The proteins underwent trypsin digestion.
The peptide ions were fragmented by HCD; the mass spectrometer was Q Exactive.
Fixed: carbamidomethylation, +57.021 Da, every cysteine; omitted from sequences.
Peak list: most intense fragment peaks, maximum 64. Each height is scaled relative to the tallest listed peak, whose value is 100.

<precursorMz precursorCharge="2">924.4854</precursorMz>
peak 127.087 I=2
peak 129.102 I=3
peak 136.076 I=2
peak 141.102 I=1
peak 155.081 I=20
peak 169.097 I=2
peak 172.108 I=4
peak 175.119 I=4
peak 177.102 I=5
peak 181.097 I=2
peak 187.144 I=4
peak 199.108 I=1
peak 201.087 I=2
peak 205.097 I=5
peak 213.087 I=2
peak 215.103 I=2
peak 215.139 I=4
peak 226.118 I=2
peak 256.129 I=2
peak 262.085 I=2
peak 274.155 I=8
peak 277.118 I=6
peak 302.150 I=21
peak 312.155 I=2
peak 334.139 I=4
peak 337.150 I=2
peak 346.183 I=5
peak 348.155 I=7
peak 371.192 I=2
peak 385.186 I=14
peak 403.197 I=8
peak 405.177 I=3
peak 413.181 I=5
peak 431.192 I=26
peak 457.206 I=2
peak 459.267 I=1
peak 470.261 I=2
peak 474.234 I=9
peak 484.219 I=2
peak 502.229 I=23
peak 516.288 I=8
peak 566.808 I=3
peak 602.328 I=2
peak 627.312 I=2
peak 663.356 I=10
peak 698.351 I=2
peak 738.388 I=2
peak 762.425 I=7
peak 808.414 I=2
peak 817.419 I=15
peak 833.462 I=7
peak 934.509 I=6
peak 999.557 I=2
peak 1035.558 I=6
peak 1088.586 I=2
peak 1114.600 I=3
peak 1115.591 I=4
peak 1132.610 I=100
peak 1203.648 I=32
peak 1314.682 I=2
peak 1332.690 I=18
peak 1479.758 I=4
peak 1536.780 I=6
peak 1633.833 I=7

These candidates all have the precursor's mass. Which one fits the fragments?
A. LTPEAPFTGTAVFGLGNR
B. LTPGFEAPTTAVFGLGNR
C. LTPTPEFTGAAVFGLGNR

B fits best.

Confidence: very high
Peak identities: 127.087 [int. PG-CO]; 141.102 [int. AP-CO]; 155.081 [int. PG]; 169.097 [int. AP]; 175.119 [y1+]; 177.102 [int. GF-CO]; 181.097 [int. TP-H2O]; 187.144 [a2+]; 199.108 [int. TP]; 201.087 [int. EA]; 205.097 [int. GF]; 215.139 [b2+]; 256.129 [int. TPG]; 277.118 [int. FE]; 302.150 [int. PGF]; 334.139 [int. GFE]; 346.183 [y3+]; 348.155 [int. FEA]; 371.192 [int. APTT]; 403.197 [int. TPGF]; 405.177 [int. GFEA]; 431.192 [int. PGFE]; 459.267 [y4+]; 470.261 [int. PTTAV]; 502.229 [int. PGFEA]; 566.808 [y11++]; 602.328 [y12++]; 627.312 [b6-H2O+]; 663.356 [y6+]; 698.351 [b7-H2O+]; 762.425 [y7+]; 808.414 [y16-H2O++]; 817.419 [y16++]; 833.462 [y8+]; 934.509 [y9+]; 1035.558 [y10+]; 1114.600 [y11-H2O+]; 1115.591 [y11-NH3+]; 1132.610 [y11+]; 1203.648 [y12+]; 1314.682 [b13-H2O+]; 1332.690 [b13+]; 1479.758 [y14+]; 1536.780 [y15+]; 1633.833 [y16+]